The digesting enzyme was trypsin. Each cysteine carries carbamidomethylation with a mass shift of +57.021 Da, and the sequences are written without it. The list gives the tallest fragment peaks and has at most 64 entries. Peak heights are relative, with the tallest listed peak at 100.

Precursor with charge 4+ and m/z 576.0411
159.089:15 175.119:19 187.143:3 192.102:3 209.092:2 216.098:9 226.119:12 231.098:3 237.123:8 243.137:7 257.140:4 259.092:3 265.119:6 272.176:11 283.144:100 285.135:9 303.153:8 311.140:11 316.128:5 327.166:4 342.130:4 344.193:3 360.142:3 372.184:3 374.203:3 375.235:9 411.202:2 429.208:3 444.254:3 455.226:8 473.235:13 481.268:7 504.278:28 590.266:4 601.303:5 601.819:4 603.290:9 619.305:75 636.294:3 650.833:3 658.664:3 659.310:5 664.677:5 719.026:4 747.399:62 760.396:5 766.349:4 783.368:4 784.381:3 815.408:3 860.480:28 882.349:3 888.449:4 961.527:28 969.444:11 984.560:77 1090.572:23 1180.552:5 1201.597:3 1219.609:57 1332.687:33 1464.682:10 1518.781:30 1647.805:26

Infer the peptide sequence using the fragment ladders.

The neutral mass is 2300.135 Da for the 4+ precursor at m/z 576.0411.

We read the y series from the C-terminus, starting from water plus a proton (19.018):
y1 175.119: +156.101 = R
y3 375.235: +200.116 = possibly L/I + S, or T + V
y4 504.278: +129.043 = E
y5 619.305: +115.027 = D
y6 747.399: +128.094 = K
y7 860.480: +113.081 = L/I
y8 961.527: +101.047 = T
y9 1090.572: +129.045 = E
y10 1219.609: +129.037 = E
y11 1332.687: +113.078 = L/I
y12 1518.781: +186.094 = W
y13 1647.805: +129.024 = E
The last y ion falls 653.34 short of MH+, which corresponds to residues not identified by this step

The b-ion series, read from the N-terminus, with a start of 1.007 (one proton):
b2 311.140: +310.133 = possibly F + Y
b(n) 783.368: +472.228 = residues not identified by this step
b(n) 969.444: +186.076 = W

Across the two ladders, b 311.140 to the complement of y 1647.805: 343.20 = residues not identified by this step

Result: [310.133][343.20]EWLEETLKDE[200.116]R, incomplete where a mass is shown. Leu and Ile weigh the same, so both are written L.

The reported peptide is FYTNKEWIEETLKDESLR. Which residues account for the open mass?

Gap 310.133 -> FY (310.132)
Gap 343.20 -> TNK (343.186)
Gap 200.116 -> SL (200.116)
Calculated mass 2300.132 Da; observed 2300.135 Da.

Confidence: confident
Explained peaks:
| m/z | ion |
|---|---|
| 175.119 | y1 |
| 216.098 | internal TN |
| 231.098 | internal ET |
| 237.123 | internal YT-28 |
| 259.092 | internal EE |
| 265.119 | internal YT |
| 283.144 | a2 |
| 311.140 | b2 |
| 316.128 | internal EW |
| 342.130 | internal EET-18 |
| 344.193 | internal TNK |
| 360.142 | internal EET |
| 374.203 | y6(2+) |
| 375.235 | y3 |
| 473.235 | internal TNKE |
| 481.268 | y8(2+) |
| 504.278 | y4 |
| 619.305 | y5 |
| 747.399 | y6 |
| 766.349 | b6-17 |
| 783.368 | b6 |
| 815.408 | y13-18(2+) |
| 860.480 | y7 |
| 888.449 | y14(2+) |
| 961.527 | y8 |
| 969.444 | b7 |
| 1090.572 | y9 |
| 1201.597 | y10-18 |
| 1219.609 | y10 |
| 1332.687 | y11 |
| 1518.781 | y12 |
| 1647.805 | y13 |